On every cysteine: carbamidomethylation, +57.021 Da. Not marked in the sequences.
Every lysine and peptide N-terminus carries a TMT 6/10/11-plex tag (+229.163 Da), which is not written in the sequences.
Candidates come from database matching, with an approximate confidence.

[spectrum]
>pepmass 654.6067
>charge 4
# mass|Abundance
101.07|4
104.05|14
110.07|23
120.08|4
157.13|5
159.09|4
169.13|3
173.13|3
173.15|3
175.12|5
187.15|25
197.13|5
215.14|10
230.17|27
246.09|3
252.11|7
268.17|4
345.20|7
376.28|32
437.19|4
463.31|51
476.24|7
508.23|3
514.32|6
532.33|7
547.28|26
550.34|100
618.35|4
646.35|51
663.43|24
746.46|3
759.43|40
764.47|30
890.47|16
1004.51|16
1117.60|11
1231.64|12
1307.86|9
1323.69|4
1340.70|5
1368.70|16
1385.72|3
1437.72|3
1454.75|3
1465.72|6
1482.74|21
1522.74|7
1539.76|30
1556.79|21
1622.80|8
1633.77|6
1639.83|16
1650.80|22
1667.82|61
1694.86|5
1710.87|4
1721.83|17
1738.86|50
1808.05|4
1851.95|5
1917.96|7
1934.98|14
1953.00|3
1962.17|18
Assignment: DMAVLMNLNHNGQAITLSSK
Confidence in the match: near certain, 99%
Modified residues: only the fixed ones
Calculated mass: 2614.3977 Da
Share of listed intensity explained: 87%
Bond coverage: 19 of 19
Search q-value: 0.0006
Protein: ABC-type transporter, periplasmic component: NitT family (H16_A0359, Q0KER1)
Residues: 140-159
Species: Cupriavidus necator
Order not shown by the fragments: none
What each peak is:
376.28 y1
463.31 y2
550.34 y3
663.43 y4
764.47 y5
345.20 b1
476.24 b2
547.28 b3
646.35 b4
759.43 b5
890.47 b6
1004.51 b7
1117.60 b8
1231.64 b9
1368.70 b10
1482.74 b11
1539.76 b12
1667.82 b13
1738.86 b14
1851.95 b15
1953.00 b16
532.33 y3-H2O
746.46 y5-H2O
1465.72 b11-NH3
1522.74 b12-NH3
1650.80 b13-NH3
1721.83 b14-NH3
1934.98 b16-H2O
618.35 a4
1340.70 a10
1454.75 a11
1639.83 a13
1710.87 a14
187.15 internal IT-CO
197.13 internal IT-H2O
215.14 internal IT
246.09 internal MN
252.11 internal NH
437.19 internal HNGQ
101.07 imm Q
104.05 imm M
110.07 imm H
230.17 cleaved tag

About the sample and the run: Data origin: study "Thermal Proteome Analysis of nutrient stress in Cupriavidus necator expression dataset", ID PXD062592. Sample source (organism): Cupriavidus necator H16. Sample details: strain: H16; material: cells. Proteolytic enzyme: trypsin. Run on Q Exactive. The software merged each recognised isotope cluster into one peak at charge 1.